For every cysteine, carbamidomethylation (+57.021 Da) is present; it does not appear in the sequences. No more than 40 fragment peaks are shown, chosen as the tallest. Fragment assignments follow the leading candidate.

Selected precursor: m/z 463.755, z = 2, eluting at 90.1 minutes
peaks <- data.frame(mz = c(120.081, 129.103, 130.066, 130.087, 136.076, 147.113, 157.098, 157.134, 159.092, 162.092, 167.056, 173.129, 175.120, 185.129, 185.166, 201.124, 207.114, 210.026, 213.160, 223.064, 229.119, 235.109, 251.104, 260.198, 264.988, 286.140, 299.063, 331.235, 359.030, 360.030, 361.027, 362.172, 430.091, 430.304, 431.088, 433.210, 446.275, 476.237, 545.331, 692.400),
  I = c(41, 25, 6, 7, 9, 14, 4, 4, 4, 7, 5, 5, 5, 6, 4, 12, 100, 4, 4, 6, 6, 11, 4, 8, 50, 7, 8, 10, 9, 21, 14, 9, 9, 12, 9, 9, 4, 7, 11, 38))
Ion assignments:
147.113 y1
260.198 y2
331.235 y3
430.304 y4
545.331 y5
692.400 y6
235.109 b2
129.103 y1-18
130.087 y1-17
207.114 a2
157.134 internal AL-28
185.129 internal AL
286.140 internal DVA
362.172 internal FDV
433.210 internal FDVA
120.081 immonium F
Proposed sequence: SFFDVALK
Match confidence: secure, 99%
Other candidates: none close
Intensity explained: 59%; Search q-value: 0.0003; Protein: Aryl hydrocarbon receptor (AHR, P35869); Protein positions: 81-88; Organism: Homo sapiens; Measured neutral mass: 925.495 Da; Stretches of unproven order: S1-F2

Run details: The sample was taken from Homo sapiens. Sample details: strain: A375 melanoma cell line; material: cells; extract: streptavidin enrichment of biotinylated proteins. The proteins underwent trypsin digestion. Precursors were fragmented using HCD; instrument: Q Exactive.